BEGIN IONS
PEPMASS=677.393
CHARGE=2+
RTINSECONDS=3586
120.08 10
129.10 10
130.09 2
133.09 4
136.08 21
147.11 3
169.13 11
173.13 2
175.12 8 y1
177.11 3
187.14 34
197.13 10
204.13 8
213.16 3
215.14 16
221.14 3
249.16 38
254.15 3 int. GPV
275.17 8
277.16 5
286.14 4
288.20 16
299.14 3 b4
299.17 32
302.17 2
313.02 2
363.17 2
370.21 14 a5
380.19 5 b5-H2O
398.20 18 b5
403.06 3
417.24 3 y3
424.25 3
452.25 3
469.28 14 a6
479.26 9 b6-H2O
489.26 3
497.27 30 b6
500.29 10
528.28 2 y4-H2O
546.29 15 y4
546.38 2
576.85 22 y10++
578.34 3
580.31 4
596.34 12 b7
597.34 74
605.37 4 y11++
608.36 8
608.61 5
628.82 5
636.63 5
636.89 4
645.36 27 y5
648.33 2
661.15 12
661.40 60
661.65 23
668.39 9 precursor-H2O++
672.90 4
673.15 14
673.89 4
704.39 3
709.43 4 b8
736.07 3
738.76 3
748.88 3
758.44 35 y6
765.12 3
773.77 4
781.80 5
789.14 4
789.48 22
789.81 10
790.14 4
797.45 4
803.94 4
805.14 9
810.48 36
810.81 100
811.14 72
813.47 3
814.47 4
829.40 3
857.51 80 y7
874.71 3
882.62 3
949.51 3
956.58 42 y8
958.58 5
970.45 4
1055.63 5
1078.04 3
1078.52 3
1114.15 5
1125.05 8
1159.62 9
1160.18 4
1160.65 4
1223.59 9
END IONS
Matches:
1. SGGPVVVLVQ(+0.98)LER, probability 98%
Elemental formula: C60H104N16O19
Theoretical neutral mass: 1352.7664 Da
Explained intensity: 29%
Bonds covered: 10 of 12
Organism: Homo sapiens

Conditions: The material is from Homo sapiens. Proteolytic enzyme: trypsin. Acquired with HCD fragmentation.